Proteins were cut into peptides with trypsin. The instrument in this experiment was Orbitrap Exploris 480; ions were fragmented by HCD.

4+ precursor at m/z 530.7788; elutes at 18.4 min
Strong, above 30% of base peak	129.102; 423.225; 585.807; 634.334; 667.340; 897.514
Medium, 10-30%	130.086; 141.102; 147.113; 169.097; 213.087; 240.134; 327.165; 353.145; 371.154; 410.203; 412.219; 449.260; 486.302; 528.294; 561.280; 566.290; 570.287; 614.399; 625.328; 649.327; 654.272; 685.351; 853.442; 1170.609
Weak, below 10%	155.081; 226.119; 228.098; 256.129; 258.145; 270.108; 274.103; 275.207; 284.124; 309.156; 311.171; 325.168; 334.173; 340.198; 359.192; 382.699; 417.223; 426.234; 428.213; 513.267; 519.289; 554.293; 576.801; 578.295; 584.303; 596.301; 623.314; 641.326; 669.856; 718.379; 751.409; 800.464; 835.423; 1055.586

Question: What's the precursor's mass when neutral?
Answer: Multiplying (m/z − 1.00728) by 4 gives a neutral mass of 2119.086 Da.

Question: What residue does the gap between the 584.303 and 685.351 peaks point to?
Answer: Subtraction gives 101.048, which matches the residue mass of threonine (T) (101.048).

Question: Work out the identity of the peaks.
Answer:
m/z 634.33: y12++
m/z 129.10: y1-H2O
m/z 423.23: y12+++
m/z 585.81: y11++
m/z 897.51: y8
m/z 667.34: b7-H2O
m/z 486.30: y4
m/z 169.10: b3-H2O++
m/z 685.35: b7
m/z 449.26: y8++
m/z 625.33: y12-H2O++
m/z 240.13: b2-H2O
m/z 147.11: y1
m/z 371.15: int PN[Deamidated]GT
m/z 412.22: b4
m/z 614.40: y5
m/z 1170.61: y11
m/z 327.17: int PGTA
m/z 213.09: int PN[Deamidated]
m/z 528.29: y10++
m/z 566.29: b6-H2O
m/z 130.09: y1-NH3
m/z 853.44: b9
m/z 584.30: b6
m/z 428.21: int PGTAT
m/z 334.17: b7-H2O++
m/z 576.80: y11-H2O++
m/z 256.13: int PGT
m/z 1055.59: y10
m/z 274.10: int N[Deamidated]GT
m/z 270.11: int PN[Deamidated]G
m/z 623.31: int PADKPN
m/z 513.27: b5
m/z 382.70: b8-H2O++
m/z 340.20: int KPN
m/z 275.21: y2
m/z 155.08: int PG
m/z 258.15: b2
m/z 669.86: y13++
m/z 800.46: y7
m/z 284.12: int APN[Deamidated]
m/z 718.38: y14++
m/z 835.42: b9-H2O
m/z 519.29: y10-H2O++

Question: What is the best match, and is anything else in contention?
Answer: EKPGTATPAPN[Deamidated]GTPADKPNKK
Confidence: very high

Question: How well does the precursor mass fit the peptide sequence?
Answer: The theoretical m/z is 530.7800, which gives an error of -2.3 ppm.

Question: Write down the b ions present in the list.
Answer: b2, b4, b5, b6, b7 and b9.

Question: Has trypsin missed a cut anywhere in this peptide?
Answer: Cleavage was missed after K20, for a total of 1.

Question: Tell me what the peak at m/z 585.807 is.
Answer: You are looking at y11++ at m/z 585.807, which corresponds to the last 11 residues (NGTPADKPNKK), charge 2+.